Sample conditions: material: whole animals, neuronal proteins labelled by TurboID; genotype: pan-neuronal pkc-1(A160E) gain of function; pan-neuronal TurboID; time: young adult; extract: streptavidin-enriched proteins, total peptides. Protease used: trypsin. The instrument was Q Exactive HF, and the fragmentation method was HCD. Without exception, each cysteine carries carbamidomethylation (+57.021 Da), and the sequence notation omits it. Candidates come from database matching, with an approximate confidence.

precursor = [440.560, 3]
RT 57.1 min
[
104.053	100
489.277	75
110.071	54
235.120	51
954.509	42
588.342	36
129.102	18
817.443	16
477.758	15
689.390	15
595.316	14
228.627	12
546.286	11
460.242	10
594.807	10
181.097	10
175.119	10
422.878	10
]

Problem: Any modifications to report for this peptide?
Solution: No, nothing to report.

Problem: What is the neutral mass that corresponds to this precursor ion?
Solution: 1318.658 Da, the result of (m/z minus 1.00728) times 3.

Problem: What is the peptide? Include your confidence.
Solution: MPHHQTVTNVR
ID confidence: high, 99%

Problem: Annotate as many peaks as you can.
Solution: imm. M at 104.053 | imm. H at 110.071 | y1 at 175.119 | internal PH at 235.120 | y8++ at 477.758 | y4 at 489.277 | y9++ at 546.286 | y5 at 588.342 | y10++ at 594.807 | y6 at 689.390 | y7 at 817.443 | y8 at 954.509

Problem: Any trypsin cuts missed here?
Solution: None present.